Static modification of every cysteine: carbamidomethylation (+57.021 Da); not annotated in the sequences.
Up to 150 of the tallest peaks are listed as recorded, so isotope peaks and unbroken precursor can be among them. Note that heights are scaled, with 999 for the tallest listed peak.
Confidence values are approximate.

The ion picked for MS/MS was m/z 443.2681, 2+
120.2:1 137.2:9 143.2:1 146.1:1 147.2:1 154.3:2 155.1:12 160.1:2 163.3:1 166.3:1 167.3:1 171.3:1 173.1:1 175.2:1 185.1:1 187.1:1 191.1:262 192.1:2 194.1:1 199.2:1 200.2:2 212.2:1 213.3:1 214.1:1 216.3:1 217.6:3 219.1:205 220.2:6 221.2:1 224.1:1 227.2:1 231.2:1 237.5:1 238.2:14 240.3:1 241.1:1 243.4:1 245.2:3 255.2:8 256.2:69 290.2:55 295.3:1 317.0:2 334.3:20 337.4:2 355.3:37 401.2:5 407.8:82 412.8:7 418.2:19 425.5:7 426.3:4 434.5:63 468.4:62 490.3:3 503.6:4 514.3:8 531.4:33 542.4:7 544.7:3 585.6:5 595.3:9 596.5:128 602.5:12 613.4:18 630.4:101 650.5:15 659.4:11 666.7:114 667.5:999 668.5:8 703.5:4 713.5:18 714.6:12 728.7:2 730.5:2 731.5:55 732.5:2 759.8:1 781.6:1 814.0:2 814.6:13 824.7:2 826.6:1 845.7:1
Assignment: AFAQLVTK[Label:13C(6)15N(2)]
Assignment confidence: near certain
Elemental formula: C35[13C]6H68N8[15N]2O11 | Mass error: +0.6 ppm | Matched intensity: 84% | Backbone bonds with an ion: 7 of 7 | Protein: Large ribosomal subunit protein bL20 (rplT, A6QHL2) | Protein positions: 105-112 | Residues whose order the peaks leave open: none
Peak labels: y6 667.5, a2 191.1, b2 219.1, y5 596.5, b6 630.4, y7++ 407.8, y2 256.2, precursor-H2O++ 434.5, y4 468.4, b3 290.2, b7 731.5, y3 355.3, b5 531.4, y6 iso1 668.5, b7 iso1 732.5

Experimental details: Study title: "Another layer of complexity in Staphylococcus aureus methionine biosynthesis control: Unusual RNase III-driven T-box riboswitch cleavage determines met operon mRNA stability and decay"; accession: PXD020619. Organism of origin: Staphylococcus aureus subsp. aureus str. Newman. Recorded for this sample: strain: Newman; material: cells; medium: chemically defined medium without methionine; treatment: methionine addition after methionine deprivation; dose: 10 mM methionine. Digested with trypsin. MS2 resolution: low (0.5 m/z tolerance).